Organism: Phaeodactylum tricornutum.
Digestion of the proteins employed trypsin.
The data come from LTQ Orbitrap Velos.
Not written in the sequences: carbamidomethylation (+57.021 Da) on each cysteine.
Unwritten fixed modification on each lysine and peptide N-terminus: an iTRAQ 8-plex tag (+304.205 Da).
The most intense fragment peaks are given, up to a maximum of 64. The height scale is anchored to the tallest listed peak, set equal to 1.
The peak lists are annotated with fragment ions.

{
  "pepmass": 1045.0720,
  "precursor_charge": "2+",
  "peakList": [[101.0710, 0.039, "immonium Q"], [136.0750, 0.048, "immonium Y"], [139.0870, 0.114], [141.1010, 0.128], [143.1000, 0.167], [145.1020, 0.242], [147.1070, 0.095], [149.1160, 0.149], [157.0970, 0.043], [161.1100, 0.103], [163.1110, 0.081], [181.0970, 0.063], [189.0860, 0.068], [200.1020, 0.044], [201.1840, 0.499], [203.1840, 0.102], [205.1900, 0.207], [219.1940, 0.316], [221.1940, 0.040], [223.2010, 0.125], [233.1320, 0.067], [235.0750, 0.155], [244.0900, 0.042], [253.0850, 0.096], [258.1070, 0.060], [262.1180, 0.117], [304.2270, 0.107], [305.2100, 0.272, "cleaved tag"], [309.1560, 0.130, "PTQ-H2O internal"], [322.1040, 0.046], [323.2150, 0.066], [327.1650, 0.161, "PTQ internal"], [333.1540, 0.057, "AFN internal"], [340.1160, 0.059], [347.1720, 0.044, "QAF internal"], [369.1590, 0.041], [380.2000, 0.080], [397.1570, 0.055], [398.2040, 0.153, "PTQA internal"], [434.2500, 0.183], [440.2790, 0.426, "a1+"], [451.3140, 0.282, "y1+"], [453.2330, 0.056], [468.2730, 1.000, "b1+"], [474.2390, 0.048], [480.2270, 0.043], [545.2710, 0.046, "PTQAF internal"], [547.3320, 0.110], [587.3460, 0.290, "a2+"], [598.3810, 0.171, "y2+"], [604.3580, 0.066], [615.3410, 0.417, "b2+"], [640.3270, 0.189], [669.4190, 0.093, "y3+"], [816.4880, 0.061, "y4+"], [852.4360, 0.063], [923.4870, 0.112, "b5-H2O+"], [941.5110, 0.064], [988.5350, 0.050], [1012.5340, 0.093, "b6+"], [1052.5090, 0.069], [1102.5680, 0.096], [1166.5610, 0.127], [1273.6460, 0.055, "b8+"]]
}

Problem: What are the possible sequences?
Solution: YFPTQAFNFAFK - 99%

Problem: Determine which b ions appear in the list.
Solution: b1, b2, b6 and b8.

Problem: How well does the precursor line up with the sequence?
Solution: The calculated value is m/z 1045.0720, and the resulting error is 0.0 ppm.

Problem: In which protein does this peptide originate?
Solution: ADP/ATP translocase (PTTT1_LOCUS19544, A0A8J9X2W8), residues 82 to 93.

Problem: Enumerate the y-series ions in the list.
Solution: y1, y2, y3 and y4.